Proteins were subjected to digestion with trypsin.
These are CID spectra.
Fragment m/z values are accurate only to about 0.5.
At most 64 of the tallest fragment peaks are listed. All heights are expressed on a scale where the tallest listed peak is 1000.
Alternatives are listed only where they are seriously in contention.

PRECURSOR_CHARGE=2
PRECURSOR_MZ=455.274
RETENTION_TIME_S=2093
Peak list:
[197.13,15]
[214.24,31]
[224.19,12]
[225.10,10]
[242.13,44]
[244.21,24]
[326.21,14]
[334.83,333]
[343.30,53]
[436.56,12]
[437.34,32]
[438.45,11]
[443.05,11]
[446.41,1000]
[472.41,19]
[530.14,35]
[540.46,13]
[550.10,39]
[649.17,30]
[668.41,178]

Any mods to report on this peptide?
None.

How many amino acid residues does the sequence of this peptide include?
It contains 8 residues.

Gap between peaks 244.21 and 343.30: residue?
Observed difference: 99.09. Matching residue: valine (V). Residue mass: 99.07.

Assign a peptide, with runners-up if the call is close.
QIPVEVPK, 99%

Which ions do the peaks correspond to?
{"244.21": "y2", "343.30": "y3", "668.41": "y6", "334.83": "y6++", "242.13": "b2", "214.24": "a2", "446.41": "parent-H2O++"}

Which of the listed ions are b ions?
b2.

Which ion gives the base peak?
The peak at m/z 446.41 belongs to parent-H2O++, i.e. the whole peptide after loss of water.

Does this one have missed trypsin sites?
It has none.